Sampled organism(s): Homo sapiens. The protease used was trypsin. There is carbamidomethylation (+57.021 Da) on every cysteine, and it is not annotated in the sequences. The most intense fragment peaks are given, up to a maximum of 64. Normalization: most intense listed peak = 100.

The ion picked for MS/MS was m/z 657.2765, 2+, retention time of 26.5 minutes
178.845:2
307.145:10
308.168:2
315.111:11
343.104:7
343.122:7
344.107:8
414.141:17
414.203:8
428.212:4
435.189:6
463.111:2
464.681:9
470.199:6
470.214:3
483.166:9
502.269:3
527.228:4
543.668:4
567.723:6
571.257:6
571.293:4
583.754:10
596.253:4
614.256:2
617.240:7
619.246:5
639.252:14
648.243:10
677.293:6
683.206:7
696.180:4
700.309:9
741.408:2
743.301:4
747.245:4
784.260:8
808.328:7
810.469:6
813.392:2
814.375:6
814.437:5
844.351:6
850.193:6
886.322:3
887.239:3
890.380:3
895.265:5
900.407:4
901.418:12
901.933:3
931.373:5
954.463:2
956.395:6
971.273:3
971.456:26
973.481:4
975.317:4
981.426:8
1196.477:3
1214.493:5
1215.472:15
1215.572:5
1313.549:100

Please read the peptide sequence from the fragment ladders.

For precursor m/z 657.2765 and charge 2+: neutral mass 1312.538 Da.

y ladder from the C-terminus, baseline water + proton = 19.018:
y2 307.145: +288.127 = perhaps C(+57.02) + K (order unknown)
y3 470.214: +163.069 = Y
y4 571.257: +101.043 = T
y5 700.309: +129.052 = E
y6 813.392: +113.083 = L/I
y7 900.407: +87.015 = S
y8 971.456: +71.049 = A
y9 1214.493: +243.037 = Y(+79.97)
What remains between the final y ion and the whole peptide (MH+)? 99.05 = V

The b series goes from the N-terminus, and its starting value is a proton (1.007):
b? 343.104: +342.097 = residues not identified by this step
b? 414.141: +71.037 = A
b? 614.256: +200.115 = perhaps L/I + S, or T + V (order unknown)
b? 743.301: +129.045 = E
b? 844.351: +101.050 = T
From the last b ion to the whole peptide (MH+, less water): 451.18 = residues not identified by this step

That gives VY[Phospho]ASLETY(288.127 Da); these steps do not settle the rest. L is written for L/I.

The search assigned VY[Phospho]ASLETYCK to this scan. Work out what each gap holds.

Gap 288.127 -> C[Carbamidomethyl]K (288.126)
The peptide's calculated mass is 1312.541 Da.

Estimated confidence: 99%
Marked peaks: 307.15 -> y2, 315.11 -> a2, 343.10 -> b2, 414.14 -> b3, 470.21 -> y3, 483.17 -> b4-H2O, 571.26 -> y4, 596.25 -> b5-H2O, 614.26 -> b5, 700.31 -> y5, 743.30 -> b6, 813.39 -> y6, 844.35 -> b7, 900.41 -> y7, 971.46 -> y8, 1196.48 -> y9-H2O, 1214.49 -> y9, 1313.55 -> parent